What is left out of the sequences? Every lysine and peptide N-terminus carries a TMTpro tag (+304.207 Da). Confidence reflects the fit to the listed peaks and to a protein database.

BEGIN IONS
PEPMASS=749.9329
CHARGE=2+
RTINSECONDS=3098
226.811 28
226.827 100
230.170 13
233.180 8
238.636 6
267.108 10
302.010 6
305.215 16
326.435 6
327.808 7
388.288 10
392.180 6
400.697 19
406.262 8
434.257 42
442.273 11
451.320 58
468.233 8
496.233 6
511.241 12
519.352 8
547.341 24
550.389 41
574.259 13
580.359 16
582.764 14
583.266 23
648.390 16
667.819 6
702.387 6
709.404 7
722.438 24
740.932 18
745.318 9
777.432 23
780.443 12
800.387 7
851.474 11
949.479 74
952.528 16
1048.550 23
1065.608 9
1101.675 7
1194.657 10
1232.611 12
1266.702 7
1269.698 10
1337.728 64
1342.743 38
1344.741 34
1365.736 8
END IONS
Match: ELTEGDVK
P(correct): 99%
Elemental formula: C53[13C]14H113N11[15N]4O22
Calculated monoisotopic mass: 1497.8536 Da
Bonds covered: 6 of 7
Protein match: Uncharacterized protein (Bd2792, Q6MJI5)
Protein positions: 207-214
Order not fixed by the main ion series: G5-D6
What each peak is:
- 451.32: y1
- 550.39: y2
- 722.44: y4
- 851.47: y5
- 952.53: y6
- 1065.61: y7
- 434.26: b1
- 547.34: b2
- 648.39: b3
- 777.43: b4
- 949.48: b6
- 1048.55: b7
- 406.26: a1
- 519.35: a2
- 740.93: prec-H2O²⁺
- 305.22: whole tag

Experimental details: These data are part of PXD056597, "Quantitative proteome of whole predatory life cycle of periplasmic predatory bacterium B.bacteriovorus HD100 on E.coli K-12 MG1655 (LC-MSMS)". The origin of the sample is Bdellovibrio bacteriovorus HD100. Conditions of this sample: strain: HD100 and K-12 MG1655; material: cell pellet; genotype: wild type; medium: Ca/HEPES buffer. The protein sample was treated with trypsin for digestion. Tandem mass spectra were obtained on Orbitrap Fusion Lumos.